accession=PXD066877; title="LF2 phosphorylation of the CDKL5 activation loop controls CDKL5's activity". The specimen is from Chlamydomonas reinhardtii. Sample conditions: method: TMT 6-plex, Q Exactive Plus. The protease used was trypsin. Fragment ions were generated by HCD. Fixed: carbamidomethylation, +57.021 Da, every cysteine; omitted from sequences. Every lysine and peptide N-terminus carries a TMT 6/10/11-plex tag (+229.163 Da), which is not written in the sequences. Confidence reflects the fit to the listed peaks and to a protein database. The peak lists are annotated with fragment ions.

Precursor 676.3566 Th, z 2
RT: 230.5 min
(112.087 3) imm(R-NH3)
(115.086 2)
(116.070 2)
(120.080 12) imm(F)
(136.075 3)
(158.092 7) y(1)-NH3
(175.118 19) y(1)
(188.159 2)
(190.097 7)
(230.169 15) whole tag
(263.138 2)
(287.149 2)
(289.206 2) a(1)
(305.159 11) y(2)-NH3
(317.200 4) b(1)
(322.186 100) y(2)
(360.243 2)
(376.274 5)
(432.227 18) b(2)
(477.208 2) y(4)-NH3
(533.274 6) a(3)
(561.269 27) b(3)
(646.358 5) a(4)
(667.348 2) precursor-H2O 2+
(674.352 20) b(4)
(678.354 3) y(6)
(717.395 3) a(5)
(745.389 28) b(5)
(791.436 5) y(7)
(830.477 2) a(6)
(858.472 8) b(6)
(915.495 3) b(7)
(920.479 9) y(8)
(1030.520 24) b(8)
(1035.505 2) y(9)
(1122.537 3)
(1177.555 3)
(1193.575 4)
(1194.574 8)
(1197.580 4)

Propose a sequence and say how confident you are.
SDEIAIGDFR
Match probability: 99%

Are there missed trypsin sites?
Zero missed sites.

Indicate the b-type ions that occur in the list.
b1, b2, b3, b4, b5, b6, b7 and b8.

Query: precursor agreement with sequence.
By calculation the m/z is 676.3564, which means an error of +0.3 ppm.